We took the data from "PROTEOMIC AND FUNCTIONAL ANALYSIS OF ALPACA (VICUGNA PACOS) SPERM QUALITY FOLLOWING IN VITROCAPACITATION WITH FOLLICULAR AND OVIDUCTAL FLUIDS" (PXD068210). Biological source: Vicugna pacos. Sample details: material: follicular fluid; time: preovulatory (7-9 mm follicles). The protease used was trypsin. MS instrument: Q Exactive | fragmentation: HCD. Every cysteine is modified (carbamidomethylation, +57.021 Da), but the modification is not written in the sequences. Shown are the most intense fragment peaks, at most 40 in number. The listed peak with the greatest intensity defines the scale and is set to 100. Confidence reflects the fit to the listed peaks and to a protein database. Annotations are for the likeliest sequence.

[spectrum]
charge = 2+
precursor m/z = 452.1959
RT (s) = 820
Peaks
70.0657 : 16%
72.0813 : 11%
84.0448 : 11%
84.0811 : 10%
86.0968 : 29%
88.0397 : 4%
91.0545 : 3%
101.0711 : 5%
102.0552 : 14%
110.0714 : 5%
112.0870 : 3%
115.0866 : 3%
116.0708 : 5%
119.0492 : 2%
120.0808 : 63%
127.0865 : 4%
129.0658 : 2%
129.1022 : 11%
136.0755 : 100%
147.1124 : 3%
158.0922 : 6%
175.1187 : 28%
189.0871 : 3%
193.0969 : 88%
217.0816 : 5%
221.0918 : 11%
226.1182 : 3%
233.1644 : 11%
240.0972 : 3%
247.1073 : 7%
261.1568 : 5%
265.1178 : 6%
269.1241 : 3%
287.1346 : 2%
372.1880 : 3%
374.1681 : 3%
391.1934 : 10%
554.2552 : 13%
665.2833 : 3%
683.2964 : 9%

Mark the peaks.
175.1187 y1 +R; 391.1934 y3 +SE; 554.2552 y4 +Y; 683.2964 y5 +E; 221.0918 b2 +GY; 158.0922 y1-NH3; 287.1346 y2-NH3; 374.1681 y3-NH3; 665.2833 y5-H2O; 193.0969 a2; 189.0871 int SE-CO; 217.0816 int SE; 84.0448 imm E-H2O; 102.0552 imm E; 112.0870 imm R-NH3; 136.0755 imm Y

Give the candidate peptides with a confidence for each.
GYEYSER
Match confidence: strong, 95%

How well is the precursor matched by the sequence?
The mass error is +0.3 ppm, as the calculated m/z is 452.1958.

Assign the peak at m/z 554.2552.
mz=554.2552; ion=y4; description=the last 4 residues (YSER), charge 1+

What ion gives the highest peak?
That's imm Y at m/z 136.0755, in other words the immonium ion of tyrosine.